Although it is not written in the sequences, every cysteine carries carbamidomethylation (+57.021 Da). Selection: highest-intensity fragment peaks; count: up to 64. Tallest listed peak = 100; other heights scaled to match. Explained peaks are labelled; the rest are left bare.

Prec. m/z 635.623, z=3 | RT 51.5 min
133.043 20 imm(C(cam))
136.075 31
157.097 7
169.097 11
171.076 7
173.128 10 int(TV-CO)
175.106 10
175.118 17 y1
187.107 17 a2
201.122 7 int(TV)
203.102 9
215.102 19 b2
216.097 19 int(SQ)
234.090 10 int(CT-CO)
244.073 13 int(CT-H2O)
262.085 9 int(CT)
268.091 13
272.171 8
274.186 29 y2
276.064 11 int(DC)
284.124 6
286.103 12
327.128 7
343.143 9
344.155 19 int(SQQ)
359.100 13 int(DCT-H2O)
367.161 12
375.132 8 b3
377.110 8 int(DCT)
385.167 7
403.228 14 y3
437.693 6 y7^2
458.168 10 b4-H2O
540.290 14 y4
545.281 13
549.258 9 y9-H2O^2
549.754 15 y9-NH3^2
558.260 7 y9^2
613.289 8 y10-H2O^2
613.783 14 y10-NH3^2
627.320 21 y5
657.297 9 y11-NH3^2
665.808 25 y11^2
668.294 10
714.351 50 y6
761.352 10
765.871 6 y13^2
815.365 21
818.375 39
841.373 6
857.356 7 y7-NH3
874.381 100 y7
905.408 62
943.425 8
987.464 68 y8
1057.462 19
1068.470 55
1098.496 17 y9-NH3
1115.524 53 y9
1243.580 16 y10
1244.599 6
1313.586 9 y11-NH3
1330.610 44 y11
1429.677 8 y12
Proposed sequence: VDCTVSQQLCSSHEVR
Reliability: very high
Modifications: only the fixed ones
Calculated mass: 1903.8516 Da
Cleavages seen: 14 of 15
Protein match: TXNDC5 (MEDL_68026, A0A8S3VG93)
Species: Mytilus edulis
Residues the ladder does not order: V1-D2

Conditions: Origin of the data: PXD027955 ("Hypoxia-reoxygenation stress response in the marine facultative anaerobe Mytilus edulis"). organism=Mytilus edulis. The sample: material: digestive gland mitochondria; extract: phosphoprotein enrichment; treatment: normoxic control. Proteins were subjected to digestion with trypsin. Data acquired on Q Exactive.